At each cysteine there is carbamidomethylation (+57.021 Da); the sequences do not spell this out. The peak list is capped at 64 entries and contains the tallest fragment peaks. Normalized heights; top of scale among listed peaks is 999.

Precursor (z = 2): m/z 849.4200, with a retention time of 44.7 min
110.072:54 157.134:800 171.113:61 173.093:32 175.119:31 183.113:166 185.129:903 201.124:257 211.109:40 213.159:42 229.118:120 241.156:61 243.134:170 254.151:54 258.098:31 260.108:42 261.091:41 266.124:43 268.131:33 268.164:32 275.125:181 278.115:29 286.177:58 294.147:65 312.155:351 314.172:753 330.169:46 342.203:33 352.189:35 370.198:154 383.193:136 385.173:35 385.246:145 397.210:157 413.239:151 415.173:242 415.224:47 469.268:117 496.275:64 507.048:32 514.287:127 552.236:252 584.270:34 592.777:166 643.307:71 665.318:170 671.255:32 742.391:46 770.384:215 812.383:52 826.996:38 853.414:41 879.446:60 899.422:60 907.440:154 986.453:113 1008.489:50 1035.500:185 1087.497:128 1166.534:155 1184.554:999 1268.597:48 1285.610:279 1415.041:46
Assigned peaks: 278.115 -> y(2); 415.173 -> y(3); 552.236 -> y(4); 665.318 -> y(5); 812.383 -> y(6); 899.422 -> y(7); 986.453 -> y(8); 1087.497 -> y(9); 1184.554 -> y(10); 592.777 -> y(10)++; 1285.610 -> y(11); 643.307 -> y(11)++; 185.129 -> b(2); 314.172 -> b(3); 413.239 -> b(4); 514.287 -> b(5); 260.108 -> y(2)-H2O; 261.091 -> y(2)-NH3; 1166.534 -> y(10)-H2O; 584.270 -> y(10)-NH3++; 496.275 -> b(5)-H2O; 157.134 -> a(2); 286.177 -> a(3); 385.246 -> a(4); 183.113 -> internal-VT-H2O; 201.124 -> internal-VT; 211.109 -> internal-EV-H2O; 229.118 -> internal-EV; 243.134 -> internal-LE; 266.124 -> internal-HQ; 275.125 -> internal-HH; 312.155 -> internal-EVT-H2O; 330.169 -> internal-EVT; 342.203 -> internal-LEV; 110.072 -> immonium H
Possible identities: {"ALEVTPTSSFLHHQM": 0.99}
Mods: none
Monoisotopic mass: 1696.8243 Da
Error: +0.7 ppm
Intensity explained: 78%
Bonds covered: 12 of 14
Protein: Interferon-induced protein with tetratricopeptide repeats 5 (IFIT5, Q13325)
Position in protein: 275-289
Measured neutral mass: 1696.825 Da
Residues whose order the peaks leave open: A1-L2, Q14-M15

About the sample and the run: Biological source: Homo sapiens. Fragmentation: HCD.